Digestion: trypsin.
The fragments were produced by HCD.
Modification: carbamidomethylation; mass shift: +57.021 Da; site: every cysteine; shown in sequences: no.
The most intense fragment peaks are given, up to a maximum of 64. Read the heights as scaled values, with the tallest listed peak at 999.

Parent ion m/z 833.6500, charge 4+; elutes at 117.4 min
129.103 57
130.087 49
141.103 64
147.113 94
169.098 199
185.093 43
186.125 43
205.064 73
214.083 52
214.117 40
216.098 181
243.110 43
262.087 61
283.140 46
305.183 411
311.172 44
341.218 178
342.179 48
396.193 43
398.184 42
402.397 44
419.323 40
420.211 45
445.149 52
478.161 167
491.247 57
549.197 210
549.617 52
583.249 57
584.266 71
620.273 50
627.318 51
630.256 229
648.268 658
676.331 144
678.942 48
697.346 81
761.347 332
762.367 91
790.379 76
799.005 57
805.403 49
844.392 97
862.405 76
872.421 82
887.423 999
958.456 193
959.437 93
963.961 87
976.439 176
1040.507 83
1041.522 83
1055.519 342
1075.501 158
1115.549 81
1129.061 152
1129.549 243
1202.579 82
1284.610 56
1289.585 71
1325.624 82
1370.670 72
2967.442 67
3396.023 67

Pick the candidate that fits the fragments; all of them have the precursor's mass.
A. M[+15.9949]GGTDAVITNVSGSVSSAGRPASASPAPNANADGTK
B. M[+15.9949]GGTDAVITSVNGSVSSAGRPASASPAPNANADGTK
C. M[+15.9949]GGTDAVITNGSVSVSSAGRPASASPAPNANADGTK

Choice A, M[+15.9949]GGTDAVITNVSGSVSSAGRPASASPAPNANADGTK.

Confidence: firm, 99%
Marked peaks:
  129.103 y1-H2O
  130.087 y1-NH3
  141.103 int(PA-CO)
  147.113 y1
  169.098 int(PA)
  185.093 int(SP)
  186.125 int(NV-CO)
  205.064 b2
  214.117 int(NV)
  216.098 int(TN)
  262.087 b3
  283.140 int(APN)
  305.183 y3
  420.211 y4
  478.161 b5
  491.247 y5
  549.197 b6
  583.249 int(PNANAD)
  584.266 b7-CH4SO
  620.273 a7
  630.256 b7-H2O
  648.268 b7
  676.331 y7
  761.347 b8
  790.379 y8
  844.392 b9-H2O
  862.405 b9
  887.423 y9
  958.456 y10
  963.961 y21 2+
  976.439 b10
  1055.519 y11
  1075.501 b11
  1129.061 y25 2+
  1289.585 b14-NH3